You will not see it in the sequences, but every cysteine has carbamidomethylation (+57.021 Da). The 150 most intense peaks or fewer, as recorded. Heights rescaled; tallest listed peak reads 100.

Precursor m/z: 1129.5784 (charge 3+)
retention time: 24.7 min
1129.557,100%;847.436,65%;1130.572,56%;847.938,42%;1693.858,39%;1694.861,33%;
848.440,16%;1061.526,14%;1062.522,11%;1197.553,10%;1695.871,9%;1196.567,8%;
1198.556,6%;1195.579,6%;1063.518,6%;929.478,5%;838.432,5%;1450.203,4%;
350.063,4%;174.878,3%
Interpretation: ALVM[Oxidation]YSNLDLKTQEAYEMAVRGLIRPM[Oxidation]NK (25%) or ALVM[Oxidation]YSNLDLKTQEAYEM[Oxidation]AVRGLIRPMNK (25%) or ALVMYSNLDLKTQEAYEM[Oxidation]AVRGLIRPM[Oxidation]NK (10%)
Annotated peaks (first sequence):
838.432	b15-H2O++
847.436	b15++
847.938	b15++ isotope
848.440	b15++ 2nd isotope
1693.858	b15
1694.861	b15 isotope
1695.871	b15 2nd isotope

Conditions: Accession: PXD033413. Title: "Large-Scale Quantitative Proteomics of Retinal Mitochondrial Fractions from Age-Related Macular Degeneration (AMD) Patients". Origin (species): Homo sapiens. Experimental condition: material: retinal pigment epithelium, organelle-enriched fraction; clinical group: no AMD (Minnesota Grading System stage 1). Proteins were digested with trypsin. Instrument | Orbitrap Fusion Lumos.